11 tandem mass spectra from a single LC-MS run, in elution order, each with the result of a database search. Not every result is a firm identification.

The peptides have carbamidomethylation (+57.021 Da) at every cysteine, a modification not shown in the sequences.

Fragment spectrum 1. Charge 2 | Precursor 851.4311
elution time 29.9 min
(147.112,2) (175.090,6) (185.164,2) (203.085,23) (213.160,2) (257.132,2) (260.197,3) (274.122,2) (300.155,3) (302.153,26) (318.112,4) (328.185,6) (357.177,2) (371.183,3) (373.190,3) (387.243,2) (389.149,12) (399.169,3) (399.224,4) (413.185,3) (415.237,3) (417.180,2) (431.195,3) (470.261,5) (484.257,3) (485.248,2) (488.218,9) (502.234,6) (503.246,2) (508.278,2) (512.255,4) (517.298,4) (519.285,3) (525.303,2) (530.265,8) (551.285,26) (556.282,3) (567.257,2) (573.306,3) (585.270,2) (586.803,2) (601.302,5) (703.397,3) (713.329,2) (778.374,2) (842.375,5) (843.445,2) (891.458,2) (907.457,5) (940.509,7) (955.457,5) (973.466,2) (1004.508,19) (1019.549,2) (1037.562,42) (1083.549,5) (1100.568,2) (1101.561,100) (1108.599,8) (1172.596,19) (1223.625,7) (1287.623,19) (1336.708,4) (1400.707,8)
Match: MAVLDAPPGM(+15.99)SVQ(+0.98)QIK (0.50) / MAVLDAPPGM(+15.99)SVQQ(+0.98)IK (0.35) / MAVLDAPP(+15.99)GMSVQQ(+0.98)IK (0.15)
Fragment assignments (top candidate):
(147.112,2)[y1] (175.090,6)[a2] (185.164,2)[internal-VL-CO] (203.085,23)[b2] (213.160,2)[internal-VL] (257.132,2)[?] (260.197,3)[y2] (274.122,2)[?] (300.155,3)[internal-LDA] (302.153,26)[b3] (318.112,4)[?] (328.185,6)[internal-VLD] (357.177,2)[internal-VQ(+0.98)Q] (371.183,3)[?] (373.190,3)[?] (387.243,2)[a4] (389.149,12)[internal-PGM(+15.99)S] (399.169,3)[internal-PPGM(+15.99)] (399.224,4)[internal-AVLD] (413.185,3)[?] (415.237,3)[b4] (417.180,2)[?] (431.195,3)[?] (470.261,5)[internal-VQ(+0.98)QI] (484.257,3)[?] (485.248,2)[?] (488.218,9)[internal-PGM(+15.99)SV] (502.234,6)[?] (503.246,2)[?] (508.278,2)[?] (512.255,4)[b5-H2O] (517.298,4)[y4] (519.285,3)[y10-CH4SO^2] (525.303,2)[?] (530.265,8)[b5] (551.285,26)[y10^2] (556.282,3)[?] (567.257,2)[?] (573.306,3)[a6] (585.270,2)[internal-PPGM(+15.99)SV] (586.803,2)[y11^2] (601.302,5)[b6] (703.397,3)[y6] (713.329,2)[?] (778.374,2)[?] (842.375,5)[?] (843.445,2)[?] (891.458,2)[?] (907.457,5)[y8] (940.509,7)[y9-CH4SO] (955.457,5)[?] (973.466,2)[?] (1004.508,19)[y9] (1019.549,2)[?] (1037.562,42)[y10-CH4SO] (1083.549,5)[y10-H2O] (1100.568,2)[?] (1101.561,100)[y10] (1108.599,8)[y11-CH4SO] (1172.596,19)[y11] (1223.625,7)[y12-CH4SO] (1287.623,19)[y12] (1336.708,4)[y13-CH4SO] (1400.707,8)[y13]

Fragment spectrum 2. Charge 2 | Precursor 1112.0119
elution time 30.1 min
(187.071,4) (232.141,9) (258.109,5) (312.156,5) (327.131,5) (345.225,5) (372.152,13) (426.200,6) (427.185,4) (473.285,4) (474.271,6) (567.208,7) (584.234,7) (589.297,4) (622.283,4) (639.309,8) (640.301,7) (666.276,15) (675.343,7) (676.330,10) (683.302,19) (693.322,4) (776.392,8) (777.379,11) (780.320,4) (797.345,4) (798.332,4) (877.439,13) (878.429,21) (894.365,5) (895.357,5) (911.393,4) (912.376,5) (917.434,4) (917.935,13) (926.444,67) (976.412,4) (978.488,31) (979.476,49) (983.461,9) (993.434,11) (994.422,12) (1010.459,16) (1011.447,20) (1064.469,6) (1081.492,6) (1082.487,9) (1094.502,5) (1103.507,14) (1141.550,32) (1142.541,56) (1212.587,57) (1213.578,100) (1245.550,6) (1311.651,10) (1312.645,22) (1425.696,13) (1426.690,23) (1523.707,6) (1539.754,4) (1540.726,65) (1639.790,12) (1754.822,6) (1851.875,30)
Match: ADANPDVNNVAYTTTSN(+0.98)Q(+0.98)LGR (0.95)
Fragment assignments:
(187.071,4)[b2] (232.141,9)[y2] (258.109,5)[b3] (312.156,5)[internal-PDV] (327.131,5)[internal-NPD] (345.225,5)[y3] (372.152,13)[b4] (426.200,6)[internal-NPDV] (427.185,4)[?] (473.285,4)[?] (474.271,6)[y4] (567.208,7)[b6-NH3] (584.234,7)[b6] (589.297,4)[y5] (622.283,4)[?] (639.309,8)[internal-PDVNNV] (640.301,7)[?] (666.276,15)[b7-NH3] (675.343,7)[?] (676.330,10)[y6] (683.302,19)[b7] (693.322,4)[?] (776.392,8)[?] (777.379,11)[y7] (780.320,4)[b8-NH3] (797.345,4)[b8] (798.332,4)[?] (877.439,13)[?] (878.429,21)[y8] (894.365,5)[b9-NH3] (895.357,5)[?] (911.393,4)[b9] (912.376,5)[?] (917.434,4)[y17-H2O^2] (917.935,13)[y17-NH3^2] (926.444,67)[y17^2] (976.412,4)[?] (978.488,31)[?] (979.476,49)[y9] (983.461,9)[y18^2] (993.434,11)[b10-NH3] (994.422,12)[?] (1010.459,16)[b10] (1011.447,20)[?] (1064.469,6)[b11-NH3] (1081.492,6)[b11] (1082.487,9)[?] (1094.502,5)[?] (1103.507,14)[parent-NH3^2] (1141.550,32)[?] (1142.541,56)[y10] (1212.587,57)[?] (1213.578,100)[y11] (1245.550,6)[?] (1311.651,10)[?] (1312.645,22)[y12] (1425.696,13)[?] (1426.690,23)[y13] (1523.707,6)[y14-NH3] (1539.754,4)[?] (1540.726,65)[y14] (1639.790,12)[y15] (1754.822,6)[y16] (1851.875,30)[y17]

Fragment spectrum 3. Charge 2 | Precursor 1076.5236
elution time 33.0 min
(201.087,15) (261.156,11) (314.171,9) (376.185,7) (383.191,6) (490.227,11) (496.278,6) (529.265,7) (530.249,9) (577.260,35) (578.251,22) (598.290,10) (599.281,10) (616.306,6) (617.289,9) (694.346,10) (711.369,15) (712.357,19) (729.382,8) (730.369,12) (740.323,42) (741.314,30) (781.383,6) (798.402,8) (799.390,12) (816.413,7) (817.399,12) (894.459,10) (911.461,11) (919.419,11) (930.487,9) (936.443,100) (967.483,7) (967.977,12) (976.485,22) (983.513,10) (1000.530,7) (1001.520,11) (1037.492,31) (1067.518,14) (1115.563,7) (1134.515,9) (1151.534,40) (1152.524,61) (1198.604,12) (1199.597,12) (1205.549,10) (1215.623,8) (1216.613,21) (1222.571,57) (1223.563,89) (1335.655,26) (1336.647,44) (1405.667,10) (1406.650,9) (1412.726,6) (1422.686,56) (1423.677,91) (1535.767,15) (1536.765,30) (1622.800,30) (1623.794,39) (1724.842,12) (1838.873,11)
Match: AELNTSLSLAN(+0.98)TPVYSNN(+0.98)NK (0.35) / AELNTSLSLAN(+0.98)TPVYSNNN(+0.98)K (0.05)
Fragment assignments (top candidate):
(201.087,15)[b2] (261.156,11)[y2] (314.171,9)[b3] (376.185,7)[y3] (383.191,6)[?] (490.227,11)[y4] (496.278,6)[?] (529.265,7)[b5] (530.249,9)[?] (577.260,35)[y5] (578.251,22)[?] (598.290,10)[b6-H2O] (599.281,10)[?] (616.306,6)[?] (617.289,9)[?] (694.346,10)[?] (711.369,15)[b7-H2O] (712.357,19)[b7-NH3] (729.382,8)[b7] (730.369,12)[?] (740.323,42)[y6] (741.314,30)[?] (781.383,6)[?] (798.402,8)[b8-H2O] (799.390,12)[b8-NH3] (816.413,7)[b8] (817.399,12)[?] (894.459,10)[?] (911.461,11)[?] (919.419,11)[y8-NH3] (930.487,9)[?] (936.443,100)[y8] (967.483,7)[y18-H2O^2] (967.977,12)[y18-NH3^2] (976.485,22)[y18^2] (983.513,10)[b10-NH3] (1000.530,7)[b10] (1001.520,11)[?] (1037.492,31)[y9] (1067.518,14)[parent-H2O^2] (1115.563,7)[b11] (1134.515,9)[y10-H2O] (1151.534,40)[?] (1152.524,61)[y10] (1198.604,12)[b12-H2O] (1199.597,12)[b12-NH3] (1205.549,10)[y11-H2O] (1215.623,8)[?] (1216.613,21)[b12] (1222.571,57)[?] (1223.563,89)[y11] (1335.655,26)[?] (1336.647,44)[y12] (1405.667,10)[y13-H2O] (1406.650,9)[y13-NH3] (1412.726,6)[b14] (1422.686,56)[?] (1423.677,91)[y13] (1535.767,15)[?] (1536.765,30)[y14] (1622.800,30)[?] (1623.794,39)[y15] (1724.842,12)[y16] (1838.873,11)[y17]

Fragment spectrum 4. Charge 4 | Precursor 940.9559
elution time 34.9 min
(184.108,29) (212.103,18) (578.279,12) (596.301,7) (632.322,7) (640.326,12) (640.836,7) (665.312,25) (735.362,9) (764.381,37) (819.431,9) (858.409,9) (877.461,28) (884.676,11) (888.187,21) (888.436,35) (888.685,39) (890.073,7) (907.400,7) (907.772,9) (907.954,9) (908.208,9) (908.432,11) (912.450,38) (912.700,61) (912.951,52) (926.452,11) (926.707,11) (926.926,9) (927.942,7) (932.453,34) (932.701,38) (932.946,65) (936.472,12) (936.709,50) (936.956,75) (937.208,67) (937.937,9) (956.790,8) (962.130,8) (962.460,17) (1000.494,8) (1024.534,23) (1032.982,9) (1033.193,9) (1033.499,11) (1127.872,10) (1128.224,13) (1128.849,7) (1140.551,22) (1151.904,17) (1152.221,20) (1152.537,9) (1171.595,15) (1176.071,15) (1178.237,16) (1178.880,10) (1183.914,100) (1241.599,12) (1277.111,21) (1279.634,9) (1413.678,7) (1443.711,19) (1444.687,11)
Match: NPPAGSYHLGTIAMANTGKPHSN(+0.98)GSQFFIVSGTSGEK (0.65) / NPPAGSYHLGTIAMAN(+0.98)TGKPHSNGSQFFIVSGTSGEK (0.15) / NPPAGSYHLGTIAMANTGKPHSNGSQ(+0.98)FFIVSGTSGEK (0.05)
Fragment assignments (top candidate):
(184.108,29)[a2] (212.103,18)[b2] (578.279,12)[y6] (596.301,7)[b12-NH3^2] (632.322,7)[?] (640.326,12)[b13^2] (640.836,7)[?] (665.312,25)[y7] (735.362,9)[?] (764.381,37)[y8] (819.431,9)[?] (858.409,9)[?] (877.461,28)[y9] (884.676,11)[?] (888.187,21)[y35^4] (888.436,35)[y35^4 M+1] (888.685,39)[y35^4 M+2] (890.073,7)[?] (907.400,7)[?] (907.772,9)[?] (907.954,9)[?] (908.208,9)[?] (908.432,11)[?] (912.450,38)[y36^4] (912.700,61)[y36^4 M+1] (912.951,52)[y36^4 M+2] (926.452,11)[?] (926.707,11)[?] (926.926,9)[?] (927.942,7)[?] (932.453,34)[?] (932.701,38)[?] (932.946,65)[b19-NH3^2] (936.472,12)[?] (936.709,50)[parent-NH3^4] (936.956,75)[parent-NH3^4 M+1] (937.208,67)[parent-NH3^4 M+2] (937.937,9)[?] (956.790,8)[?] (962.130,8)[b28^3] (962.460,17)[b28^3 M+1] (1000.494,8)[?] (1024.534,23)[y10] (1032.982,9)[?] (1033.193,9)[?] (1033.499,11)[?] (1127.872,10)[y33^3] (1128.224,13)[?] (1128.849,7)[?] (1140.551,22)[y22^2] (1151.904,17)[?] (1152.221,20)[?] (1152.537,9)[?] (1171.595,15)[y11] (1176.071,15)[y23^2] (1178.237,16)[?] (1178.880,10)[?] (1183.914,100)[y35^3] (1241.599,12)[y24^2] (1277.111,21)[y25^2] (1279.634,9)[b13] (1413.678,7)[?] (1443.711,19)[y14] (1444.687,11)[?]

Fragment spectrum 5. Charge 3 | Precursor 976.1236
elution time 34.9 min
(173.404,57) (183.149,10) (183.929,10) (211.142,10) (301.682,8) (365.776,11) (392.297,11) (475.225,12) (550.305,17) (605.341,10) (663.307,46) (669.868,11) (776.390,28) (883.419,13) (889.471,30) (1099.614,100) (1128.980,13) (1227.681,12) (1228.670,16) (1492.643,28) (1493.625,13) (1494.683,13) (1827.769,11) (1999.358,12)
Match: FSPTTTLSNCAM(+15.99)N(+0.98)GAQQ(+0.98)PILLSTDQGR (0.15) / FSPTTTLSN(+0.98)CAM(+15.99)N(+0.98)GAQQPILLSTDQGR (0.15) / FSPTTTLSNCAM(+15.99)N(+0.98)GAQ(+0.98)QPILLSTDQGR (0.15)
Fragment assignments (top candidate):
(173.404,57)[?] (183.149,10)[internal-PI-CO] (183.929,10)[?] (211.142,10)[internal-PI] (301.682,8)[?] (365.776,11)[?] (392.297,11)[?] (475.225,12)[y4] (550.305,17)[y10^2] (605.341,10)[?] (663.307,46)[y6] (669.868,11)[?] (776.390,28)[y7] (883.419,13)[?] (889.471,30)[y8] (1099.614,100)[y10] (1128.980,13)[?] (1227.681,12)[?] (1228.670,16)[y11] (1492.643,28)[?] (1493.625,13)[?] (1494.683,13)[?] (1827.769,11)[b17] (1999.358,12)[?]

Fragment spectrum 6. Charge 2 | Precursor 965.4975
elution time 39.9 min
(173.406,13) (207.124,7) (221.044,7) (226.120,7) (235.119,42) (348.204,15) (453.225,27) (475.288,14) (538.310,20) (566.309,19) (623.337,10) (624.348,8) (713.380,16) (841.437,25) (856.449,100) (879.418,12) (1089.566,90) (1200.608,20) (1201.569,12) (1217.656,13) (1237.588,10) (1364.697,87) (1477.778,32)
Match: AFPHIFQPLSAMN(+0.98)SQIK (0.85)
Fragment assignments:
(173.406,13)[?] (207.124,7)[internal-PH-CO] (221.044,7)[?] (226.120,7)[internal-QP] (235.119,42)[internal-PH] (348.204,15)[internal-PHI] (453.225,27)[b4] (475.288,14)[y4] (538.310,20)[?] (566.309,19)[b5] (623.337,10)[?] (624.348,8)[?] (713.380,16)[b6] (841.437,25)[b7] (856.449,100)[y15^2] (879.418,12)[y8] (1089.566,90)[y10] (1200.608,20)[y11-NH3] (1201.569,12)[?] (1217.656,13)[?] (1237.588,10)[?] (1364.697,87)[y12] (1477.778,32)[y13]

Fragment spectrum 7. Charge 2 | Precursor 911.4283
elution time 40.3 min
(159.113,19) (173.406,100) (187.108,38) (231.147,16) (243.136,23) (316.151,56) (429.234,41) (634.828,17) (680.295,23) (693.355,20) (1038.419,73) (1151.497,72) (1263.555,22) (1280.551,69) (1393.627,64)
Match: SVEILELNDQ(+0.98)NFDER (0.70) / SVEILELN(+0.98)DQNFDER (0.25) / SVEILELNDQN(+0.98)FDER (0.05)
Fragment assignments (top candidate):
(159.113,19)[a2] (173.406,100)[?] (187.108,38)[b2] (231.147,16)[?] (243.136,23)[internal-EI] (316.151,56)[b3] (429.234,41)[b4] (634.828,17)[?] (680.295,23)[y5] (693.355,20)[?] (1038.419,73)[y8] (1151.497,72)[y9] (1263.555,22)[?] (1280.551,69)[y10] (1393.627,64)[y11]

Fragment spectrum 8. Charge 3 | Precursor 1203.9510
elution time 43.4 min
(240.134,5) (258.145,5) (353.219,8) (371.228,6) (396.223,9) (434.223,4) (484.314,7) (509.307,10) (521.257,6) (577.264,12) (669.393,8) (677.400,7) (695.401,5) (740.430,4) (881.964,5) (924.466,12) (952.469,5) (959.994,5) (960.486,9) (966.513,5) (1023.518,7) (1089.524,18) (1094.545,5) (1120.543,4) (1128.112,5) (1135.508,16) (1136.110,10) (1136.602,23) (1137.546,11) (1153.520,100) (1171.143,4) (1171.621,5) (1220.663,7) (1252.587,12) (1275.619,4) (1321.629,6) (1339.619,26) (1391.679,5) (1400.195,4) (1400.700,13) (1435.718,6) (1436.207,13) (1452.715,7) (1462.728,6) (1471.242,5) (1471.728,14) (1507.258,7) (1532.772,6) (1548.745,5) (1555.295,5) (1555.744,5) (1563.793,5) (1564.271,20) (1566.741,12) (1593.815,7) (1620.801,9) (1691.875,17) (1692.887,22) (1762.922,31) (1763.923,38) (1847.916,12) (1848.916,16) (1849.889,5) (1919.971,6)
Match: AVSLLNAAAGNGIAHTMVAPALNLSVPM(+15.99)W(+31.99)GLSGTEK (0.35)
Fragment assignments:
(240.134,5)[b3-H2O] (258.145,5)[b3] (353.219,8)[b4-H2O] (371.228,6)[b4] (396.223,9)[internal-PALN] (434.223,4)[y4] (484.314,7)[b5] (509.307,10)[internal-PALNL] (521.257,6)[y5] (577.264,12)[y10^2] (669.393,8)[b7] (677.400,7)[?] (695.401,5)[?] (740.430,4)[b8] (881.964,5)[b19^2] (924.466,12)[y17^2] (952.469,5)[?] (959.994,5)[y18^2] (960.486,9)[?] (966.513,5)[?] (1023.518,7)[?] (1089.524,18)[y10-CH4SO] (1094.545,5)[?] (1120.543,4)[?] (1128.112,5)[?] (1135.508,16)[y10-H2O] (1136.110,10)[b24^2] (1136.602,23)[b24^2 M+1] (1137.546,11)[?] (1153.520,100)[y10] (1171.143,4)[?] (1171.621,5)[?] (1220.663,7)[b26-NH3^2] (1252.587,12)[y11] (1275.619,4)[y12-CH4SO] (1321.629,6)[y12-H2O] (1339.619,26)[y12] (1391.679,5)[y27-NH3^2] (1400.195,4)[y27^2] (1400.700,13)[y27^2 M+1] (1435.718,6)[y28^2] (1436.207,13)[?] (1452.715,7)[y13] (1462.728,6)[y29-NH3^2] (1471.242,5)[y29^2] (1471.728,14)[?] (1507.258,7)[?] (1532.772,6)[?] (1548.745,5)[y14-H2O] (1555.295,5)[?] (1555.744,5)[?] (1563.793,5)[y31^2] (1564.271,20)[?] (1566.741,12)[y14] (1593.815,7)[?] (1620.801,9)[?] (1691.875,17)[b18] (1692.887,22)[b18 M+1] (1762.922,31)[b19] (1763.923,38)[b19 M+1] (1847.916,12)[y17] (1848.916,16)[y17 M+1] (1849.889,5)[?] (1919.971,6)[?]

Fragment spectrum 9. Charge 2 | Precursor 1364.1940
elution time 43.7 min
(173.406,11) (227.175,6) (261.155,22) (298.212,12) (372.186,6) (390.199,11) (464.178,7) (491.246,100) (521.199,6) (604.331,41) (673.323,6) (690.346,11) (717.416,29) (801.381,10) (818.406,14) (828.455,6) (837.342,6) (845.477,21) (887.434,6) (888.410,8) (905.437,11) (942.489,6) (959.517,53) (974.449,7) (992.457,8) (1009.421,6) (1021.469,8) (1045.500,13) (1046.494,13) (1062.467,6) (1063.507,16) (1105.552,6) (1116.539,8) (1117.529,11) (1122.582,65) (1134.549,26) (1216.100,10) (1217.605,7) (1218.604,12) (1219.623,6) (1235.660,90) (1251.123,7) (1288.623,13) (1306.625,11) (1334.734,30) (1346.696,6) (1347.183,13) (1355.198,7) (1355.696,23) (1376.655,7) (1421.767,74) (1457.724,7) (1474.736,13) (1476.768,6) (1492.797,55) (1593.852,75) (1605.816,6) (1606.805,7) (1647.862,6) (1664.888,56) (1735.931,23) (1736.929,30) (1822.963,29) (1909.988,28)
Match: LIAYNDQSSAATASVLYNQLITQ(+0.98)NK (0.95)
Fragment assignments:
(173.406,11)[?] (227.175,6)[b2] (261.155,22)[y2] (298.212,12)[b3] (372.186,6)[y3-H2O] (390.199,11)[y3] (464.178,7)[internal-AYND] (491.246,100)[y4] (521.199,6)[internal-YNDQ] (604.331,41)[y5] (673.323,6)[b6-NH3] (690.346,11)[b6] (717.416,29)[y6] (801.381,10)[b7-NH3] (818.406,14)[b7] (828.455,6)[y7-NH3] (837.342,6)[?] (845.477,21)[y7] (887.434,6)[b8-H2O] (888.410,8)[b8-NH3] (905.437,11)[b8] (942.489,6)[y8-NH3] (959.517,53)[y8] (974.449,7)[?] (992.457,8)[?] (1009.421,6)[?] (1021.469,8)[?] (1045.500,13)[b10-H2O] (1046.494,13)[b10-H2O M+1] (1062.467,6)[?] (1063.507,16)[b10] (1105.552,6)[y9-NH3] (1116.539,8)[b11-H2O] (1117.529,11)[?] (1122.582,65)[y9] (1134.549,26)[b11] (1216.100,10)[?] (1217.605,7)[?] (1218.604,12)[?] (1219.623,6)[?] (1235.660,90)[y10] (1251.123,7)[y23^2] (1288.623,13)[b13-H2O] (1306.625,11)[b13] (1334.734,30)[y11] (1346.696,6)[?] (1347.183,13)[?] (1355.198,7)[parent-H2O^2] (1355.696,23)[parent-NH3^2] (1376.655,7)[?] (1421.767,74)[y12] (1457.724,7)[?] (1474.736,13)[?] (1476.768,6)[?] (1492.797,55)[y13] (1593.852,75)[y14] (1605.816,6)[b16] (1606.805,7)[b16 M+1] (1647.862,6)[y15-NH3] (1664.888,56)[y15] (1735.931,23)[y16] (1736.929,30)[y16 M+1] (1822.963,29)[y17] (1909.988,28)[y18]

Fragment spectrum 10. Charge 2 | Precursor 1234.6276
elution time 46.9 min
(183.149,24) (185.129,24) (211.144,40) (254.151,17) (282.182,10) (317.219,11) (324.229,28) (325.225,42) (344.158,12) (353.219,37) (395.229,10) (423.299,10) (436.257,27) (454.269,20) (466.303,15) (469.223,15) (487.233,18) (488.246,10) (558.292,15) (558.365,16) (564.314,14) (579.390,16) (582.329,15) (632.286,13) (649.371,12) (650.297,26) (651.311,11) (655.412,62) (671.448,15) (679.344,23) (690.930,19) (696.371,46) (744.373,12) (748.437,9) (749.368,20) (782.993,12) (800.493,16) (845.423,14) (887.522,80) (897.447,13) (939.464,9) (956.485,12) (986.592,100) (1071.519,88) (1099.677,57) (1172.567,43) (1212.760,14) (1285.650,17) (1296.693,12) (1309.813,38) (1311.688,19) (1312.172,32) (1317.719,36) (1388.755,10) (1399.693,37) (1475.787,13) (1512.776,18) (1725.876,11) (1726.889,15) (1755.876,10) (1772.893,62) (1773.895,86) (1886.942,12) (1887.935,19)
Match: (+26.02)-LGGVTQNPYLNLTPETWYFTK (0.85)
Fragment assignments:
(183.149,24)[?] (185.129,24)[?] (211.144,40)[?] (254.151,17)[b3] (282.182,10)[?] (317.219,11)[?] (324.229,28)[?] (325.225,42)[a4] (344.158,12)[internal-TQN] (353.219,37)[b4] (395.229,10)[y3] (423.299,10)[?] (436.257,27)[b5-H2O] (454.269,20)[b5] (466.303,15)[?] (469.223,15)[?] (487.233,18)[?] (488.246,10)[?] (558.292,15)[y4] (558.365,16)[?] (564.314,14)[b6-H2O] (579.390,16)[?] (582.329,15)[b6] (632.286,13)[?] (649.371,12)[?] (650.297,26)[?] (651.311,11)[?] (655.412,62)[?] (671.448,15)[?] (679.344,23)[b7-NH3] (690.930,19)[?] (696.371,46)[b7] (744.373,12)[y5] (748.437,9)[?] (749.368,20)[?] (782.993,12)[?] (800.493,16)[?] (845.423,14)[y6] (887.522,80)[?] (897.447,13)[?] (939.464,9)[b9-NH3] (956.485,12)[b9] (986.592,100)[?] (1071.519,88)[y8] (1099.677,57)[?] (1172.567,43)[y9] (1212.760,14)[?] (1285.650,17)[y10] (1296.693,12)[b12] (1309.813,38)[?] (1311.688,19)[?] (1312.172,32)[?] (1317.719,36)[?] (1388.755,10)[?] (1399.693,37)[y11] (1475.787,13)[?] (1512.776,18)[y12] (1725.876,11)[?] (1726.889,15)[?] (1755.876,10)[y14-NH3] (1772.893,62)[y14] (1773.895,86)[y14 M+1] (1886.942,12)[y15] (1887.935,19)[y15 M+1]

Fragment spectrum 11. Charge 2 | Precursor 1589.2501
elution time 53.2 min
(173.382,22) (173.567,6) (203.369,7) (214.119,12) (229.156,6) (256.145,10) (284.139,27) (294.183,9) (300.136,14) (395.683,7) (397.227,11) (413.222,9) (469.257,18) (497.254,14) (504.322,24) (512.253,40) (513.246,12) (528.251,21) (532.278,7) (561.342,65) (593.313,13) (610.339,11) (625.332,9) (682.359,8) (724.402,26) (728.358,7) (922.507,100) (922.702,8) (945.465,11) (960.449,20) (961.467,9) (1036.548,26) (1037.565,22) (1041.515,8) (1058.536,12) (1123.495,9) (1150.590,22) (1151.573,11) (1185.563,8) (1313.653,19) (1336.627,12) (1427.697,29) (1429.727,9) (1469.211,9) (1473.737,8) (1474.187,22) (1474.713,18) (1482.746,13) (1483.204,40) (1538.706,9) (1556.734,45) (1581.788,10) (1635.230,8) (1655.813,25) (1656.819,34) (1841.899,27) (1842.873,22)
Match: VNPW(+15.99)IDLGFDYWVENYNNPTYGPLFK (0.45) / VNP(+15.99)WIDLGFDYWVENYNNPTYGPLFK (0.10)
Fragment assignments (top candidate):
(173.382,22)[?] (173.567,6)[?] (203.369,7)[?] (214.119,12)[b2] (229.156,6)[?] (256.145,10)[?] (284.139,27)[?] (294.183,9)[y2] (300.136,14)[internal-PW(+15.99)] (395.683,7)[?] (397.227,11)[?] (413.222,9)[internal-PW(+15.99)I] (469.257,18)[?] (497.254,14)[?] (504.322,24)[y4] (512.253,40)[?] (513.246,12)[b4] (528.251,21)[internal-PW(+15.99)ID] (532.278,7)[?] (561.342,65)[y5] (593.313,13)[?] (610.339,11)[?] (625.332,9)[?] (682.359,8)[?] (724.402,26)[y6] (728.358,7)[?] (922.507,100)[y8] (922.702,8)[?] (945.465,11)[?] (960.449,20)[?] (961.467,9)[?] (1036.548,26)[y9] (1037.565,22)[?] (1041.515,8)[b9-NH3] (1058.536,12)[b9] (1123.495,9)[?] (1150.590,22)[y10] (1151.573,11)[?] (1185.563,8)[?] (1313.653,19)[y11] (1336.627,12)[b11] (1427.697,29)[y12] (1429.727,9)[?] (1469.211,9)[?] (1473.737,8)[?] (1474.187,22)[y24-NH3^2] (1474.713,18)[?] (1482.746,13)[?] (1483.204,40)[?] (1538.706,9)[?] (1556.734,45)[y13] (1581.788,10)[?] (1635.230,8)[?] (1655.813,25)[y14] (1656.819,34)[y14 M+1] (1841.899,27)[y15] (1842.873,22)[?]

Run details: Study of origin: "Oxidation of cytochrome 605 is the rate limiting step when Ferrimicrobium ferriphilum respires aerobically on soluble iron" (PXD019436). The sample derives from Ferrimicrobium acidiphilum DSM 19497. Proteolysis was carried out with trypsin. Spectra were acquired by HCD fragmentation; the instrument was Orbitrap Fusion.